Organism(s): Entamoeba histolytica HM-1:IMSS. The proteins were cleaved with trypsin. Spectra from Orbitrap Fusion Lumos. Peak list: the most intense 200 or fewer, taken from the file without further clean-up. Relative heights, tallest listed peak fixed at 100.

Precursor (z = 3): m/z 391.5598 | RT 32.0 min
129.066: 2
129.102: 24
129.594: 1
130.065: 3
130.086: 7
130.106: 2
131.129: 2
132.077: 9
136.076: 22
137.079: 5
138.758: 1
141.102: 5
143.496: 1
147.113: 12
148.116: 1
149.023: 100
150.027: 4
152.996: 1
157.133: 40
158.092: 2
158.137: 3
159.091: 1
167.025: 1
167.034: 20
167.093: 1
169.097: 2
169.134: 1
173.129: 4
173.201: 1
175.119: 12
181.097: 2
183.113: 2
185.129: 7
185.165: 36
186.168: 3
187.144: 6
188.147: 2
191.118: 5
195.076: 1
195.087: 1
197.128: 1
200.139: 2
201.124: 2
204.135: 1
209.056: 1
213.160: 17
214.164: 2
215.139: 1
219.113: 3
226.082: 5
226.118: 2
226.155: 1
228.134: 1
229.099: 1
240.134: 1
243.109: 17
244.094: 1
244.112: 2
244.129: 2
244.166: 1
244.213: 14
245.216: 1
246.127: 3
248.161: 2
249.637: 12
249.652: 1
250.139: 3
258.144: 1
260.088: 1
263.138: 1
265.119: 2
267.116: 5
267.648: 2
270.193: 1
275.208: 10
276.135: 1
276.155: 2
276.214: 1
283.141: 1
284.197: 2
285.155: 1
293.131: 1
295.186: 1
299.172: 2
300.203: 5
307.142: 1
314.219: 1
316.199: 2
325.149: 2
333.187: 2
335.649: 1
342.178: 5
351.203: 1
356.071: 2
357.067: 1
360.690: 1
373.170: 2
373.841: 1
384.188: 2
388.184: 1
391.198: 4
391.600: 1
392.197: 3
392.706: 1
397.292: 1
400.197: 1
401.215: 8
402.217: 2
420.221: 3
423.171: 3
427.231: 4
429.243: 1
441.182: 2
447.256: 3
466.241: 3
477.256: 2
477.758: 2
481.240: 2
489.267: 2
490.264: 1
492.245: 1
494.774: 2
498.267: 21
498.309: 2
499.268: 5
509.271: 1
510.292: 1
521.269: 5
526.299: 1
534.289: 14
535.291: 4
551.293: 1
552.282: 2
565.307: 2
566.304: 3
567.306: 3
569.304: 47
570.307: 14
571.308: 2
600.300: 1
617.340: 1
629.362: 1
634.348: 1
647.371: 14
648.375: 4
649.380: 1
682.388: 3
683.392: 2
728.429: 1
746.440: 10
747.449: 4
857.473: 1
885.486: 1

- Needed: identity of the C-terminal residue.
  K (lysine).

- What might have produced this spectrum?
  * AINQVLSGDKK | 0.99

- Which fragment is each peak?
  - 129.10: y1-H2O
- 129.59: y2-NH3 2+
- 130.09: y1-NH3
- 147.11: y1
- 148.12: y1 13C
- 157.13: a2
- 158.14: a2 13C
- 185.13: b2
- 240.13: internal LSG-H2O
- 258.14: internal LSG
- 260.09: internal SGD
- 267.65: y5 2+
- 275.21: y2
- 276.21: y2 13C
- 299.17: b3
- 342.18: internal NQV
- 373.17: internal LSGD
- 388.18: internal SGDK
- 427.23: b4
- 429.24: y4-H2O
- 447.26: y4
- 494.77: y9 2+
- 509.27: b5-NH3
- 526.30: b5
- 534.29: y5
- 535.29: y5 13C
- 629.36: y6-H2O
- 647.37: y6
- 648.38: y6 13C
- 649.38: y6 13C2
- 728.43: y7-H2O
- 746.44: y7
- 747.45: y7 13C
- 857.47: y8-NH3
Another precursor seems to contribute: VIAPPER, charge 2, m/z 391.23; its peaks: y1 175.12, b2 213.16, b3 284.20, y3 401.22, y4 498.27, y5 569.30, y6 682.39